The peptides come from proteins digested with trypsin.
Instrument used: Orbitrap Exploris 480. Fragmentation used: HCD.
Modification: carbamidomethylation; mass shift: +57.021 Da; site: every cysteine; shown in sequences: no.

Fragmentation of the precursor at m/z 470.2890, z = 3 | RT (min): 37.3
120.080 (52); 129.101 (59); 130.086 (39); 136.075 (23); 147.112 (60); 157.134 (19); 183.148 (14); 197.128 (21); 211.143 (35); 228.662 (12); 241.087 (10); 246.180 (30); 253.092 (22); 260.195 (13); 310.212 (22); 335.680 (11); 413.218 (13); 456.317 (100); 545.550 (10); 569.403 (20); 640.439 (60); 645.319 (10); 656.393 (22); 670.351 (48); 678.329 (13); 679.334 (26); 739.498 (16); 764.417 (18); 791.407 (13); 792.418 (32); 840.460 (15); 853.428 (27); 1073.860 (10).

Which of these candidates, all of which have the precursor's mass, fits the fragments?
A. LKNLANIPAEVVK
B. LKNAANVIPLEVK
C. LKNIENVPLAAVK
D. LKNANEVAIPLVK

Answer: D

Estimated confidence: almost certain
Peak assignments:
147.112,y1
246.180,y2
456.317,y4
228.662,y4²⁺
569.403,y5
640.439,y6
739.498,y7
670.351,b6
335.680,b6²⁺
840.460,b8
129.101,y1-H2O
130.086,y1-NH3
183.148,int IP-CO
211.143,int IP
310.212,int PLV